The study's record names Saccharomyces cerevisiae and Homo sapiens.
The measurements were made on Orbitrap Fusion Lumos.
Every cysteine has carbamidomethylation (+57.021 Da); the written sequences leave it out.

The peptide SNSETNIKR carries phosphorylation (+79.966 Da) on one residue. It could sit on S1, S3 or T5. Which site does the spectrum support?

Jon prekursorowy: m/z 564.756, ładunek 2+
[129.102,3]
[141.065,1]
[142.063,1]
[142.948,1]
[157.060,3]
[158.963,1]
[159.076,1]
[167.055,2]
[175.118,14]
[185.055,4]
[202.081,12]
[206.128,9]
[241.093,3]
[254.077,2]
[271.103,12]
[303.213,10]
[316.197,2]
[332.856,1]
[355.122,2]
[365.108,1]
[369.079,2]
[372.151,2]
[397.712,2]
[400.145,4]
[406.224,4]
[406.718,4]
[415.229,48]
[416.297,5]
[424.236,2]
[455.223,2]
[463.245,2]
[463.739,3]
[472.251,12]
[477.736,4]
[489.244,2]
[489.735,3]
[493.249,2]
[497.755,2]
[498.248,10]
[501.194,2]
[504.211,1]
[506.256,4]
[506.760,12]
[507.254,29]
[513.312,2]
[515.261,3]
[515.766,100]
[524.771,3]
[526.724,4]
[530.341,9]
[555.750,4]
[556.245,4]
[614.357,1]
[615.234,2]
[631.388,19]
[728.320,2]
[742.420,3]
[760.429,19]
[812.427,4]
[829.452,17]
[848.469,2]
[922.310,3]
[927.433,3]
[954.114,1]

There is a fit between b2 at 202.081 and y7 at 927.433 and S3, and none between b2 at 202.081 and y7 at 927.433 and S1. When tested against y5++ at 316.197, y5 at 631.388 and y6 at 760.429, the placement at S3 holds and the placement at T5 does not. It sits on S3: SNS(+79.97)ETNIKR.

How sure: 99%
Fragment assignments:
175.118 y1
303.213 y2
416.297 y3
530.341 y4
631.388 y5
316.197 y5++
760.429 y6
927.433 y7
202.081 b2
369.079 b3
513.312 y4-NH3
614.357 y5-NH3
742.420 y6-H2O
829.452 y7-H3PO4
415.229 y7-H3PO4++
472.251 y8-H3PO4++
185.055 b2-NH3
271.103 b3-H3PO4
400.145 b4-H3PO4
501.194 b5-H3PO4
615.234 b6-H3PO4
728.320 b7-H3PO4
515.766 precursor-H3PO4++
555.750 precursor-H2O++
556.245 precursor-NH3++